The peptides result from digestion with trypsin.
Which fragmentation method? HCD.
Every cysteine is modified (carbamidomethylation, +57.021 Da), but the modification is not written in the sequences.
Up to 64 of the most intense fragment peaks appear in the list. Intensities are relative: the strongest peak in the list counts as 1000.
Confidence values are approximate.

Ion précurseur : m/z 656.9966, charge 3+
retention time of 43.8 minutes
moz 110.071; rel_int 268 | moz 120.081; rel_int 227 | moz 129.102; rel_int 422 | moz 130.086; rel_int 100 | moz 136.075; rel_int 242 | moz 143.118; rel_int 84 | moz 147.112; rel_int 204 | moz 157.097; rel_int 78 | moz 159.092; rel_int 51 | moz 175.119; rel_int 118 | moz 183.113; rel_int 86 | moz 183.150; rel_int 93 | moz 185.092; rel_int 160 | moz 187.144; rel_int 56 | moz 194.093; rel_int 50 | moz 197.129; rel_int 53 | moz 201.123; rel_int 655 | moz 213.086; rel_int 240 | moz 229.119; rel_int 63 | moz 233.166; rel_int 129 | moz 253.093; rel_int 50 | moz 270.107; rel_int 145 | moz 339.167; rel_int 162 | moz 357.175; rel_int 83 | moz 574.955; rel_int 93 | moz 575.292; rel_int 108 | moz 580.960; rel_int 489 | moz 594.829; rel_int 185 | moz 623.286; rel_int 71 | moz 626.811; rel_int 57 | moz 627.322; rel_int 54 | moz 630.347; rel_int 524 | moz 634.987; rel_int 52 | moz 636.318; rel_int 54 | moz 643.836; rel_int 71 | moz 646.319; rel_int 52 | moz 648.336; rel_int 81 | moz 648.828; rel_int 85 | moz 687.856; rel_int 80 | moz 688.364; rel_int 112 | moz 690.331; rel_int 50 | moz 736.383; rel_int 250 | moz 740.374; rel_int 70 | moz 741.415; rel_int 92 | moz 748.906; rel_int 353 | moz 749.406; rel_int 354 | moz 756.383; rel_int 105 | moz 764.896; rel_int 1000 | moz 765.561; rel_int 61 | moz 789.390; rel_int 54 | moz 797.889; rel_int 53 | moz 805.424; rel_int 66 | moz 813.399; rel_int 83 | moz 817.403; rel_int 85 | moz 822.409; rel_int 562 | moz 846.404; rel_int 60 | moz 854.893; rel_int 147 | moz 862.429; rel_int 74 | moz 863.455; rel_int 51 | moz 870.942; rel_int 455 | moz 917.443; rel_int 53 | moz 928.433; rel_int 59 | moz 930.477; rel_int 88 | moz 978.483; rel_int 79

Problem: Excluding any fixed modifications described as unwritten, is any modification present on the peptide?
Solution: No modifications to list.

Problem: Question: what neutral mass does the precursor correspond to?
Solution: First m/z − 1.00728, then × 3: 1967.968 Da.

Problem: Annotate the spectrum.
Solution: 175.119 y1 +R, 594.829 y9++, 630.347 y10++ +A, 687.856 y11++ +D, 736.383 y12++ +P, 764.896 y13++ +G, 822.409 y14++ +D, 870.942 y15++ +P, 580.960 y15+++, 229.119 b2 +DL, 756.383 y13-NH3++, 813.399 y14-H2O++, 862.429 y15-NH3++, 623.286 b12-NH3++, 201.123 a2, 185.092 PD-CO internal, 213.086 PD internal, 270.107 PDG internal, 136.075 immonium Y

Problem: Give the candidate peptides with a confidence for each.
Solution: DLPDGPDAPIDRQQYLR [0.99]